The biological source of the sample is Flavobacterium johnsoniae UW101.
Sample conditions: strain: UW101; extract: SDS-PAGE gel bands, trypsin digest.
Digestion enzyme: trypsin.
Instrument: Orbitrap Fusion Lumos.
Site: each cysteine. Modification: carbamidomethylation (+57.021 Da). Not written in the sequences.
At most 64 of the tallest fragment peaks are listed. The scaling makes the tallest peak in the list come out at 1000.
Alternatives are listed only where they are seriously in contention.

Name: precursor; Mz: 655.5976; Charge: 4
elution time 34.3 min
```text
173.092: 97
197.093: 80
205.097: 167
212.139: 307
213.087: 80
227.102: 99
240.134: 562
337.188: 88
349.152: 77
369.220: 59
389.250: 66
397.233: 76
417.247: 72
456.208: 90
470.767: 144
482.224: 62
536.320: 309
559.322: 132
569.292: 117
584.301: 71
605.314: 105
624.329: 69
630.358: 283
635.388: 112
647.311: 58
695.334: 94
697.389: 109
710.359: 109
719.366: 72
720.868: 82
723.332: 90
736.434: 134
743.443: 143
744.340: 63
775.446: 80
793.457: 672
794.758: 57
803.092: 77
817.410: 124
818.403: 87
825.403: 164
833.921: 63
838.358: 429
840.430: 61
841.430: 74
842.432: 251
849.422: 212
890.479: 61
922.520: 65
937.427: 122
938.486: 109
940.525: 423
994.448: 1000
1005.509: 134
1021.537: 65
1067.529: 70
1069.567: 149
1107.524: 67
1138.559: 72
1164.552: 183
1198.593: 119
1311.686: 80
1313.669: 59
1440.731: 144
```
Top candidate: [+26.0157]-VNPDKDLKPESSTLEFGTVFNKK
Posterior probability: 85%
Runners-up: other 15%
PTMs: an acetaldehyde adduct on the N-terminus
Monoisotopic mass: 2618.3592 Da
Precursor mass error: +0.8 ppm
Bond coverage: 13 of 22
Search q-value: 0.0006
Protein match: PKD domain containing protein (Fjoh_1410, A5FK25)
Protein positions: 152-174
Protein's organism: Flavobacterium johnsoniae
Neutral mass: 2618.361 Da
Residues whose order the peaks leave open: D4-D6, L7-K8, P9-T13, N21-K23
Marked peaks: 389.25 y3 +NKK; 536.32 y4 +F; 635.39 y5 +V; 736.43 y6 +T; 793.46 y7 +G; 397.23 y7++; 940.53 y8 +F; 470.77 y8++; 1069.57 y9 +E; 842.43 y15++; 624.33 y22++++; 240.13 b2 +[+26.0157]-VN; 337.19 b3 +P; 695.33 b6 +DKD; 719.37 b13++; 840.43 b15++ +LE; 775.45 y7-H2O; 922.52 y8-H2O; 1440.73 y13-NH3; 720.87 y13-NH3++; 833.92 y15-NH3++; 710.36 b13-H2O++; 212.14 a2; 205.10 internal FG; 213.09 internal PD; 227.10 internal PE; 456.21 internal PDKD; 569.29 internal PDKDL; 697.39 internal PDKDLK